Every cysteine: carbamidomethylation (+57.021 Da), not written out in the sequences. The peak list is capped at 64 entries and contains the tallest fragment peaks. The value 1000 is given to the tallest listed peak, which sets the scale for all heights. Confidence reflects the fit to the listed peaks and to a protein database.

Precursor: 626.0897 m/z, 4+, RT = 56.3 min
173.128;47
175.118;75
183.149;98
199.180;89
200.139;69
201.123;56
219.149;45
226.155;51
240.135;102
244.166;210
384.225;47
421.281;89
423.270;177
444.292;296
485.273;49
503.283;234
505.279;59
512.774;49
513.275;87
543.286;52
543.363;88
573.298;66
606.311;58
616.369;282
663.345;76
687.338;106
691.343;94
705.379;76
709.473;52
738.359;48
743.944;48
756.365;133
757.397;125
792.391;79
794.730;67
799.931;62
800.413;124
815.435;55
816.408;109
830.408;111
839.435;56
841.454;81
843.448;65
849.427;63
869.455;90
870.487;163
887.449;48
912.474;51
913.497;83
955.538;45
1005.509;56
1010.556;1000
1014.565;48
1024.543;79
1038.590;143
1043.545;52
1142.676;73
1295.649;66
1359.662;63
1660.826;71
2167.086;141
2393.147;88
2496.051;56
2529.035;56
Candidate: ILSHM[Oxidation]SAIM[Oxidation]TLEKGDLILTGTPK
Conf.: 90%
Not ruled out: none in contention
Modifications: oxidation on M5 and oxidation on M9 | Error: +0.6 ppm | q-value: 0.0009 | Observed mass: 2500.330 Da | Stretches of unproven order: I1-A7, M9-E12, K13-D15, T19-T21, P22-K23
Annotated peaks: 616.37 [y6] | 503.28 [y5] | 244.17 [y2] | 756.37 [b7] | 830.41 [b15(2+)] | 869.46 [b8] | 199.18 [a2] | 1142.68 [y11] | 1359.66 [b12] | 226.16 [y2-H2O] | 485.27 [y5-H2O] | 738.36 [b7-H2O] | 384.23 [y4-H2O]

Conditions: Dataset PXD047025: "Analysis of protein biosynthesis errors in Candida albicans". Sample organism: Candida albicans. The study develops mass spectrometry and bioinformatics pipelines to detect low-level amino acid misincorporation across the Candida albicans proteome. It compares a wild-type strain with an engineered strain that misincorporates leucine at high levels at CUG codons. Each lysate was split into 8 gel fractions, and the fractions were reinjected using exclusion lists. Sample conditions: strain: T0; genotype: wild type; material: cells; medium: YPD; time: exponential phase (OD 1.0-1.5). The protease here was trypsin. Spectrometer: Q Exactive.